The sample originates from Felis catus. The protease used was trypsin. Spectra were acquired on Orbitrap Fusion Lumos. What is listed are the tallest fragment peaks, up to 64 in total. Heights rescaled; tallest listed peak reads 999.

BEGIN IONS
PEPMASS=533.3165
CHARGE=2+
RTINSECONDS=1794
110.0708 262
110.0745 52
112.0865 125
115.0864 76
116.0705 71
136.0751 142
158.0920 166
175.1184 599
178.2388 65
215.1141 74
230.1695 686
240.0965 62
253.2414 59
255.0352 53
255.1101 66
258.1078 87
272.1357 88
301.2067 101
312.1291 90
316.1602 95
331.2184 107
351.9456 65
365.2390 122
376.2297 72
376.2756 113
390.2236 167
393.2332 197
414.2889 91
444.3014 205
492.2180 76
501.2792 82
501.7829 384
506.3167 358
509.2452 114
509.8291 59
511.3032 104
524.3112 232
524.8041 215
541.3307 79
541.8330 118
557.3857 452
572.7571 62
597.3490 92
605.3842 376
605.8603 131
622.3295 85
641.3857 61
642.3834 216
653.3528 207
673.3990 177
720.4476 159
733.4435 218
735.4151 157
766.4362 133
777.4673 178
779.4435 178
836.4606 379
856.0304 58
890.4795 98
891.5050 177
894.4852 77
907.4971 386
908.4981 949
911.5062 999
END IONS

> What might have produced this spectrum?
  [TMT6plex]-TIIYGNR	99%

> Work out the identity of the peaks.
y1 (175.1184) | y4 (509.2452) | y5 (622.3295) | y6 (735.4151) | b1 (331.2184) | b2 (444.3014) | b3 (557.3857) | b4 (720.4476) | b5 (777.4673) | b6 (891.5050) | y1-NH3 (158.0920) | y2-NH3 (272.1357) | y4-NH3 (492.2180) | prec-H2O++ (524.3112) | prec-NH3++ (524.8041) | imm(R-NH3) (112.0865) | imm(Y) (136.0751) | cleaved tag (230.1695)

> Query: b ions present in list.
b1, b2, b3, b4, b5 and b6.

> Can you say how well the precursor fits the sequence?
m/z (calc) = 533.3163; error = +0.3 ppm.

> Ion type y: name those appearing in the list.
y1, y4, y5 and y6.

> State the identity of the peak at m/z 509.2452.
That's y4 at m/z 509.2452, in other words the last 4 residues (YGNR), charge 1+.